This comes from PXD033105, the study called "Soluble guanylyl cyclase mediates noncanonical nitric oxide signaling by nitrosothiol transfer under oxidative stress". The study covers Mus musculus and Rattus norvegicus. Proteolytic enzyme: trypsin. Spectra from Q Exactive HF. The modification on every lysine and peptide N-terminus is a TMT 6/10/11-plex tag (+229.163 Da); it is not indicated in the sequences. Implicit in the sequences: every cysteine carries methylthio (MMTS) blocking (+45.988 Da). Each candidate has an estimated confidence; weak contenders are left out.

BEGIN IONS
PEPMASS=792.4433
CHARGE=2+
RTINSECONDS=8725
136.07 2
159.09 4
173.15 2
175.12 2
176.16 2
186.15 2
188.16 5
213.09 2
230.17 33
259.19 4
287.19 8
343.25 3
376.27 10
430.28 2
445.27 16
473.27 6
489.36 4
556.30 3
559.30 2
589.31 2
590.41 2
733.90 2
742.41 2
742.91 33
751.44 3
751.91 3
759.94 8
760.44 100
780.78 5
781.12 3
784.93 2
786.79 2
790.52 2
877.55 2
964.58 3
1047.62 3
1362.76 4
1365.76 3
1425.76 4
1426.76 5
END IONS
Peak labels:
376.27: y1 +K
489.36: y2 +L
590.41: y3 +T
790.52: y5 +SL
877.55: y6 +S
964.58: y7 +S
287.19: b1 +G
473.27: b2 +W
1047.62: y8-CH4SO
556.30: b3-CH4SO
259.19: a1
445.27: a2
760.44: precursor-CH4SO 2+
159.09: immonium W
230.17: intact tag
Assignment: GWM(ox)SSSLTLK
Match probability: 99%
Mods: oxidation on M3
Theoretical neutral mass: 1582.8795 Da
Cleavages seen: 8 of 9
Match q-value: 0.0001
From protein: Basal cell adhesion molecule (Bcam, Q9ESS6)
Residues whose order the peaks leave open: S6-L7